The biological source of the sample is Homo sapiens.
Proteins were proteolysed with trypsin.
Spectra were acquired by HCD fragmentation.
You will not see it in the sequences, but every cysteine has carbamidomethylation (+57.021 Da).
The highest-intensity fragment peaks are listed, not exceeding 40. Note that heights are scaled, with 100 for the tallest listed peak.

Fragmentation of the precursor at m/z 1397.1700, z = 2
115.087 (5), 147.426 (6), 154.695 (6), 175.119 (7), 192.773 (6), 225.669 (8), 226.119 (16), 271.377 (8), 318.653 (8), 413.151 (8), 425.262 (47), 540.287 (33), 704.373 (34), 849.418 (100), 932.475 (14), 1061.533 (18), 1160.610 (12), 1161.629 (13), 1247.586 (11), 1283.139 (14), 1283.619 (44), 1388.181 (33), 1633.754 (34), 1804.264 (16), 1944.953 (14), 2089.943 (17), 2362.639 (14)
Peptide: (+42.01)-SVPQIHVEEVGAEEGAGAAAPPDDHLR
Posterior probability: 0.90
Modified residues: acetylation on the N-terminus | Elemental formula: C119H185N35O43 | Monoisotopic mass: 2792.3366 Da | Intensity explained: 72% | Organism: Homo sapiens
Assignments: {"y_1": 175.119, "int(PQ)": 226.119, "y_3": 425.262, "y_4": 540.287, "b_6": 704.373, "y_7": 849.418, "b_8": 932.475, "b_9": 1061.533, "b_10": 1160.610, "y_25^2": 1283.139, "p-H2O^2": 1388.181, "y_17": 1633.754, "b_20": 1944.953, "y_21": 2089.943}